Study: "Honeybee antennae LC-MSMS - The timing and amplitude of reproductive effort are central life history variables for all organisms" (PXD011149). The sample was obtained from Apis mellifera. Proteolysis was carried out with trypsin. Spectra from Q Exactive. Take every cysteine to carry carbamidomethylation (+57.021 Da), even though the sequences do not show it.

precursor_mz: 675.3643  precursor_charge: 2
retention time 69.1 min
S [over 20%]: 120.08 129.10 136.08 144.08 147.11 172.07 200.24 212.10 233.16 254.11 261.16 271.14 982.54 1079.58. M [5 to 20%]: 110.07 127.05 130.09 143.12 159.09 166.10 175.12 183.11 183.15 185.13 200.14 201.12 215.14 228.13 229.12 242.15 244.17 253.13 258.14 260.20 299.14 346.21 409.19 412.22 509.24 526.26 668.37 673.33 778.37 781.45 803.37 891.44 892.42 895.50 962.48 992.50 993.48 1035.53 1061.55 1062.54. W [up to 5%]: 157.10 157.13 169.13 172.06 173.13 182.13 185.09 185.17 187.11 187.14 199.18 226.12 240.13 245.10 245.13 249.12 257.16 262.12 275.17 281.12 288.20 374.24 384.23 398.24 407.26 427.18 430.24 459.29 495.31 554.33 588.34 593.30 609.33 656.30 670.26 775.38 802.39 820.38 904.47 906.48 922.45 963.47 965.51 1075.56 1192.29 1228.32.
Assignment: NGVPSNLNFFLK
Match confidence: 99%
Calculated monoisotopic mass: 1348.7139 Da; Precursor error: +0.1 ppm; Intensity explained: 59%; Cleavages seen: 9 of 11; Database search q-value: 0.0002; Protein: Yellow-f precursor (Y-f, A0A7M6UUC6); Residues whose order the peaks leave open: N1-G2, N6-L7
Ion assignments: 1079.58 (y9) | 172.07 (b2) | 233.16 (int. FL-CO) | 120.08 (imm(F)) | 271.14 (b3) | 129.10 (y1-H2O) | 254.11 (b3-NH3) | 261.16 (int. FL) | 147.11 (y1) | 982.54 (y8) | 144.08 (a2) | 673.33 (int. PSNLNF) | 895.50 (y7) | 668.37 (y5) | 299.14 (int. PSN) | 130.09 (y1-NH3) | 412.22 (int. PSNL) | 526.26 (int. PSNLN) | 253.13 (b3-H2O) | 409.19 (int. NFF) | 200.14 (int. NL-CO) | 228.13 (int. NL) | 260.20 (y2) | 407.26 (y3) | 185.09 (int. PS) | 609.33 (y11-H2O^2) | 965.51 (y8-NH3) | 554.33 (y4) | 262.12 (int. NF) | 157.10 (int. GV) | 281.12 (int. PSN-H2O)